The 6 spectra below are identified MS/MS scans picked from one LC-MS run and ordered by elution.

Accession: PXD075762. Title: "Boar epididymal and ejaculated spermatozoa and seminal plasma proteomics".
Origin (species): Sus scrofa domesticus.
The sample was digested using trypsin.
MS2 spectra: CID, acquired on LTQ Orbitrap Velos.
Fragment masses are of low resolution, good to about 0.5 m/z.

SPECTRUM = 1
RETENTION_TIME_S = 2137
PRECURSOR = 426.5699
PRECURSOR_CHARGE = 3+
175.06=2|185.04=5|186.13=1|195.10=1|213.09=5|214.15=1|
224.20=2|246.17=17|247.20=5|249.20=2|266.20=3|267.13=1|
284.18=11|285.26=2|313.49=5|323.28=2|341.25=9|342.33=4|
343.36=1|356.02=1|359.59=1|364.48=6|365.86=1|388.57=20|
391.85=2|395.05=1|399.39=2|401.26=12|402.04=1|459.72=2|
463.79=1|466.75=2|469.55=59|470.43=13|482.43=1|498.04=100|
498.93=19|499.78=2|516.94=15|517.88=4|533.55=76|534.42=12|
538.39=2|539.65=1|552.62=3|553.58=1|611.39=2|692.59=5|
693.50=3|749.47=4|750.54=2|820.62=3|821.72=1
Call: DPAGPLPLRDAR
Assignment confidence: very high, 99%
Runners-up: none found
Chemical formula: C55H92N18O17
Cleavages seen: 6 of 11
What each peak is: y9^2+ 498.04 | y10^2+ 533.55 | y8^2+ 469.55 | y11^3+ 388.57 | y2 246.17 | b10^2+ 516.94 | b3 284.18 | b4 341.25 | y6^2+ 364.48 | a2 185.04 | b2 213.09 | b3-H2O 266.20

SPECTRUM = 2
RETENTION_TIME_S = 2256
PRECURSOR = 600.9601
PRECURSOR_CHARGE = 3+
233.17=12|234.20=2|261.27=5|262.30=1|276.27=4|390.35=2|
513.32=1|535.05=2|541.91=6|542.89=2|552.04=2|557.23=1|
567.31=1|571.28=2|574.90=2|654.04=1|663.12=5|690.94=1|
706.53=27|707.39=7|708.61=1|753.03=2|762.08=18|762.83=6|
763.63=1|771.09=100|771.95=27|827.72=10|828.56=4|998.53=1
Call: FLESEIGNNTEYEKK
Assignment confidence: very high, 99%
Runners-up: none found
Chemical formula: C79H121N19O29
Cleavages seen: 4 of 14
What each peak is: y13^2+ 771.09 | y12^2+ 706.53 | y13-H2O^2+ 762.08 | a2 233.17 | y14^2+ or b14^2+ 827.72 | y9^2+ 541.91 | b2 261.27 | y11^2+ 663.12 | b3 390.35

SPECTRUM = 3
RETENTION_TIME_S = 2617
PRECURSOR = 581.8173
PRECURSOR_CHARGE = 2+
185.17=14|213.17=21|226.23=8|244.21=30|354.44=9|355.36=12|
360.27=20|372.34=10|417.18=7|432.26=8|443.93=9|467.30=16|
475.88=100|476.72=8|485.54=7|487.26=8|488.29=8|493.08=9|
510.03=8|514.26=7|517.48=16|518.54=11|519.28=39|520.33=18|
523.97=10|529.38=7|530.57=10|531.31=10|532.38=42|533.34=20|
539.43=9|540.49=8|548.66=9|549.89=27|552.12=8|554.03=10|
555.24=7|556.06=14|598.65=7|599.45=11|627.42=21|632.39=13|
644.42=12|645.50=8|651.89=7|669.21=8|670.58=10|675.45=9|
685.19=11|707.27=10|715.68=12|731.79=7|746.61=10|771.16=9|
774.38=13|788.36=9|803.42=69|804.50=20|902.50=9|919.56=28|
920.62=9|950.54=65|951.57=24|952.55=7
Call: VIM[+15.9949]GNIFQPK
Assignment confidence: very high, 99%
Runners-up: none found
Chemical formula: C53H87N13O14S
Cleavages seen: 8 of 9
What each peak is: y8^2+ 475.88 | y7 803.42 | y8 950.54 | y9^2+ 532.38 | y4 519.28 | y2 244.21 | b8 919.56 | y8 13C 951.57 | b6-NH3 627.42 | b2 213.17 | b3 360.27 | y7 13C 804.50 | a2 185.17 | b7-NH3 774.38 | y5 632.39 | b6 644.42 | y3 372.34 | b5 531.31 | y6 746.61 | b8 13C 920.62 | b8-NH3 902.50 | y2-H2O 226.23 | b5-NH3 514.26 | b4 417.18

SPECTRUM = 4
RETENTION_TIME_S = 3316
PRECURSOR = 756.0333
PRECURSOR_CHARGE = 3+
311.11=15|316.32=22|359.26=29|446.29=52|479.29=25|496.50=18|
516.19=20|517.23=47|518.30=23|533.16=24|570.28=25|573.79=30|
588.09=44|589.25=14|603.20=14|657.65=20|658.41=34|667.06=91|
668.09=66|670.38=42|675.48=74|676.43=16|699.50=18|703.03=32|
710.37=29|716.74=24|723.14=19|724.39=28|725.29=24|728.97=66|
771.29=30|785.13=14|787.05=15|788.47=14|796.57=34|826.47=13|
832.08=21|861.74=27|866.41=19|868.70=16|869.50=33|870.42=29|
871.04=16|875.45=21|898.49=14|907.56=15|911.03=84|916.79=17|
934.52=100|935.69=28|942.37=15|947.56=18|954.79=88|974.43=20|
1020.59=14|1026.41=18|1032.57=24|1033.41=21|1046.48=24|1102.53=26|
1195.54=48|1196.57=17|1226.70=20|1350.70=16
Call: VPDGIM[+15.9949]AAYPATM[+15.9949]LQSAASPSR
Assignment confidence: high, 90%
Runners-up: none found
Chemical formula: C96H156N26O33S2
Cleavages seen: 9 of 21
What each peak is: b9 934.52 | y13^2+ 667.06 | b19^2+ 954.79 | b18^2+ 911.03 | y7 675.48 | y4 446.29 | y5 517.23 | y6 588.09 | b15^2+ 796.57 | b8 771.29 | y3 359.26 | b9 13C 935.69 | b11 1102.53 | y6-H2O 570.28 | b21^2+ or y10-NH3 1046.48 | b17^2+ 875.45 | b17-H2O^2+ 866.41 | y7 13C 676.43 | b13 1350.70 | y6 13C 589.25 | y9-H2O 898.49

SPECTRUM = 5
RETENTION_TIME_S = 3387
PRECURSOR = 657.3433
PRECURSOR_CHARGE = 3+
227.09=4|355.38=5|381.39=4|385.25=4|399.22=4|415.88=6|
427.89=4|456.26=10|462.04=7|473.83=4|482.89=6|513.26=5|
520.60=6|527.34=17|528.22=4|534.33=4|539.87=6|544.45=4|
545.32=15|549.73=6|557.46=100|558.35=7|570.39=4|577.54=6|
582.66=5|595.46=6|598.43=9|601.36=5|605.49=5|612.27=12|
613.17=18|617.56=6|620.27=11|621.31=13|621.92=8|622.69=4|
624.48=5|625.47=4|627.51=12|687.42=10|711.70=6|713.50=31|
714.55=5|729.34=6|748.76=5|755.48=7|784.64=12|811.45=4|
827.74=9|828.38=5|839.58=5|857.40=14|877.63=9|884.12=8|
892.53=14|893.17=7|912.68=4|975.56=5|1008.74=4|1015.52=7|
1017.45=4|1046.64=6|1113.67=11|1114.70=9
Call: SVSEAALAQPEGPLGTDSLK
Assignment confidence: high, 90%
Runners-up: none found
Chemical formula: C84H140N22O32
Cleavages seen: 6 of 19
What each peak is: y11^2+ 557.46 | y14^2+ 713.50 | b6-H2O 527.34 | b6 545.32 | b9 857.40 | y18^2+ 892.53 | y12^2+ 621.31 | y12-H2O^2+ 612.27 | y16^2+ 784.64 | y6 620.27 | y11 1113.67 | b5-H2O 456.26 | y11 13C 1114.70 | b8 729.34 | b6-H2O 13C 528.22

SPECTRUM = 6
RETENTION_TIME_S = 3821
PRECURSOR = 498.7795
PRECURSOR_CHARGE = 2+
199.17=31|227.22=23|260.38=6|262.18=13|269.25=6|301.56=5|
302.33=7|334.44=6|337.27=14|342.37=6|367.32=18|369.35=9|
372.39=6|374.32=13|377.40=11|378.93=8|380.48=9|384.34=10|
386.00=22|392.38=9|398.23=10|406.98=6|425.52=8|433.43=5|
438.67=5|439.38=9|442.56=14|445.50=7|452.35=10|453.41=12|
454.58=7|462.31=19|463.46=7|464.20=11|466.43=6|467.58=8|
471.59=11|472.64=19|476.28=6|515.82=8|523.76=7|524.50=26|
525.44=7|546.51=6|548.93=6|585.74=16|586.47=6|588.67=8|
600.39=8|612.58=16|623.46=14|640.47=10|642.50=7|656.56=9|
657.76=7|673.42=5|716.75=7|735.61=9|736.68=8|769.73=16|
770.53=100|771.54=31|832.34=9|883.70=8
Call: IIFVFDSR
Assignment confidence: very high, 99%
Runners-up: none found
Chemical formula: C48H73N11O12
Cleavages seen: 6 of 7
What each peak is: y6 770.53 | a2 199.17 | y6 13C 771.54 | y4 524.50 | b2 227.22 | y6^2+ 386.00 | y7^2+ 442.56 | y5 623.46 | b3 374.32 | y2 262.18 | y3 377.40 | b6 735.61 | y7 883.70 | y4 13C 525.44 | a4 445.50